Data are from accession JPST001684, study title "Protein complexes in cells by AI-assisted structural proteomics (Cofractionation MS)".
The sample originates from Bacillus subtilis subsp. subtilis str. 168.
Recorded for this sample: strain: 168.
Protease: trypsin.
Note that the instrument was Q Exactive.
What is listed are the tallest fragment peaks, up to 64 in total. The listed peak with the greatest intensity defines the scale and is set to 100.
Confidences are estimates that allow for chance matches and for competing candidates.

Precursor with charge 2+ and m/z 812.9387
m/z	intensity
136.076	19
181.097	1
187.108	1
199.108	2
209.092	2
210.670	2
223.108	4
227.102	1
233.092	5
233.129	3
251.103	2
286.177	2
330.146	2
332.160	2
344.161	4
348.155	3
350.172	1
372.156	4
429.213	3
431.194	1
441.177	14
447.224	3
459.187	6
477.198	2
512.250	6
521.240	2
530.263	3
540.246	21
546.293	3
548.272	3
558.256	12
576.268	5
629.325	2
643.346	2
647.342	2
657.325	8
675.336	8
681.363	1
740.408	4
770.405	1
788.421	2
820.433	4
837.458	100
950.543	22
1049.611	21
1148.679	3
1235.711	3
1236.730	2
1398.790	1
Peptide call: EPYSVVIPPPNVTGR (0.99)
PTMs: none
Elemental formula: C74H117N19O22
Theoretical neutral mass: 1623.8621 Da
Precursor mass error: +0.5 ppm
Share of listed intensity explained: 80%
Source protein: Valine--tRNA ligase (valS, Q05873)
Residues: 40-54
Species: Bacillus subtilis
Order not fixed by the main ion series: E1-P2, P10-R15
Ions assigned:
136.076 → Imm-Y
187.108 → int SV
199.108 → a2
209.092 → b2-H2O
223.108 → int YS-CO
227.102 → b2
233.092 → int YS-H2O
251.103 → int YS
286.177 → int SVV
330.146 → int PYS-H2O
332.160 → int YSV-H2O
348.155 → int PYS
350.172 → int YSV
372.156 → b3-H2O
447.224 → int PYSV
459.187 → b4-H2O
477.198 → b4
546.293 → int PYSVV
548.272 → a5
558.256 → b5-H2O
576.268 → b5
643.346 → y6
647.342 → a6
657.325 → b6-H2O
675.336 → b6
740.408 → y7
770.405 → b7-H2O
788.421 → b7
820.433 → y8-NH3
837.458 → y8
950.543 → y9
1049.611 → y10
1148.679 → y11
1235.711 → y12
1398.790 → y13